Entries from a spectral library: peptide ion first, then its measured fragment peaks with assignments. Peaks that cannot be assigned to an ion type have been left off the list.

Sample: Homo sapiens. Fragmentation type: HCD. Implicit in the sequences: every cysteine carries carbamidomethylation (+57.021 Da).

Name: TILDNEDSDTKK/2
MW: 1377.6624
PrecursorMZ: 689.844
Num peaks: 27
129.104 10 y1-H2O
130.087 3 y1-NH3
147.114 8 y1
187.146 100 a2
215.141 34 b2
229.120 3 internal-LD
230.151 4 internal-TK
275.210 2 y2
359.121 2 internal-DNE
376.259 11 y3
419.144 1 internal-DSDT
468.721 7 y8 2+
526.232 5 y9 2+
574.267 3 y10-NH3 2+
578.320 12 y5
582.777 20 y10 2+
693.350 12 y6
804.375 2 y7-H2O
822.389 6 y7
918.420 2 y8-H2O
919.410 5 y8-NH3
936.431 18 y8
1034.434 5 y9-NH3
1051.461 24 y9
1146.534 4 y10-H2O
1147.522 7 y10-NH3
1164.548 35 y10
Reliability: very strong

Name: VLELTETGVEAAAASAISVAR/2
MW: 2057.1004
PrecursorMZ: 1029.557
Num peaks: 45
175.118 19 y1
185.164 19 a2
213.159 28 b2
243.132 15 internal-LE
246.155 32 y2
342.200 33 b3
345.223 14 y3
356.216 4 internal-LEL
387.186 4 internal-ETGV
427.291 4 a4
432.254 56 y4
455.286 9 b4
538.322 8 b5-H2O
545.338 20 y5
556.334 14 b5
616.374 28 y6
667.361 17 b6-H2O
685.371 18 b6
703.406 57 y7
768.413 11 b7-H2O
774.443 55 y8
786.420 17 b7
825.430 13 b8-H2O
843.445 12 b8
845.480 68 y9
916.516 58 y10
924.496 13 b9-H2O
942.512 25 b9
987.557 66 y11
1020.555 13 p-H2O 2+
1071.555 18 b10
1116.597 100 y12
1142.590 14 b11
1195.618 4 b12-H2O
1213.627 27 b12
1215.661 24 y13
1266.655 4 b13-H2O
1272.686 69 y14
1284.662 15 b13
1355.701 12 b14
1373.732 54 y15
1495.761 4 b16-H2O
1502.778 25 y16
1603.823 18 y17
1626.855 11 b17
Reliability: very strong

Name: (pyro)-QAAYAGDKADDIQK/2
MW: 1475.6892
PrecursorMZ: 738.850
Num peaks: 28
129.102 38 y1-H2O
130.086 20 y1-NH3
136.076 100 imm. Y
147.113 32 y1
242.150 7 internal-IQ
254.114 5 b3
257.161 14 y2-H2O
258.144 29 y2-NH3
275.172 16 y2
388.254 14 y3
389.182 24 a4
417.177 36 b4
488.211 11 b5
495.249 7 y9 2+
503.283 11 y4
530.769 16 y10 2+
612.296 11 y11 2+
618.313 6 y5
689.349 15 y6
730.347 11 p-NH3 2+
817.441 11 y7
859.396 5 b9
932.462 7 y8
972.459 5 y9-NH3
974.418 12 b10
989.488 37 y9
1060.527 24 y10
1089.449 32 b11
Reliability: very strong

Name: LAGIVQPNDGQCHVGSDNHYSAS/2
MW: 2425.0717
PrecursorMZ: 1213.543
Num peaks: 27
185.129 10 b2
242.149 55 b3
327.239 59 a4
341.218 36 internal-IVQ
355.233 38 b4
426.306 20 a5
438.270 9 internal-IVQP
454.301 16 b5
554.365 13 a6
582.363 32 b6
678.287 8 y6
914.353 10 y17-NH3 2+
922.868 23 y17 2+
937.363 32 y9
978.377 25 y18-NH3 2+
1000.463 10 b19 2+
1036.431 20 y10
1081.985 9 b20 2+
1121.495 12 y21 2+
1173.479 9 y11
1205.048 10 p-NH3 2+
1489.715 14 b14
1518.593 29 y14
1826.709 13 y17-H2O
1827.685 18 y17-NH3
1844.722 100 y17
1955.747 20 y18-NH3
Reliability: very strong